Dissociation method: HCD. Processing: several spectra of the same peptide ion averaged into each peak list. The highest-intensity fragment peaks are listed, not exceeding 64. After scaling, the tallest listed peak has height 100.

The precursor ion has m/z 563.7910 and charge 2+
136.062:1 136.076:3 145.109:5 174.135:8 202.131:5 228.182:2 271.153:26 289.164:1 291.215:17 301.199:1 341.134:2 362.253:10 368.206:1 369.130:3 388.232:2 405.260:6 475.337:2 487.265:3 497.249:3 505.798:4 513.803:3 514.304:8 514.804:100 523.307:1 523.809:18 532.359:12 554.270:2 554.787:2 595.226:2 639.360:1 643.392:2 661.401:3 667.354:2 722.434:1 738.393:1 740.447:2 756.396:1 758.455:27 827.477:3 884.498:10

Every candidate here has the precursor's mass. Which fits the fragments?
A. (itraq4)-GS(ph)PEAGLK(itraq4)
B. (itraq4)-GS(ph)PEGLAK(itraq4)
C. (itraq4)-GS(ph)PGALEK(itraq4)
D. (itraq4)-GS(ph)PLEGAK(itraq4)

Best fit: B
Matching the b and y ions to the spectrum gives 7 for A, 9 for B, 5 for C and 6 for D.

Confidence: high, 99%
Peak identities: 291.22 y1 +K(itraq4) | 362.25 y2 +A | 475.34 y3 +L | 532.36 y4 +G | 661.40 y5 +E | 758.46 y6 +P | 202.13 b1 +(itraq4)-G | 369.13 b2 +S(ph) | 595.23 b4 +PE | 643.39 y5-H2O | 740.45 y6-H2O | 827.48 y7-H3PO4 | 271.15 b2-H3PO4 | 368.21 b3-H3PO4 | 497.25 b4-H3PO4 | 554.27 b5-H3PO4 | 667.35 b6-H3PO4 | 738.39 b7-H3PO4 | 174.14 a1 | 341.13 a2 | 514.80 parent-H3PO4^2 | 554.79 parent-H2O^2 | 145.11 intact tag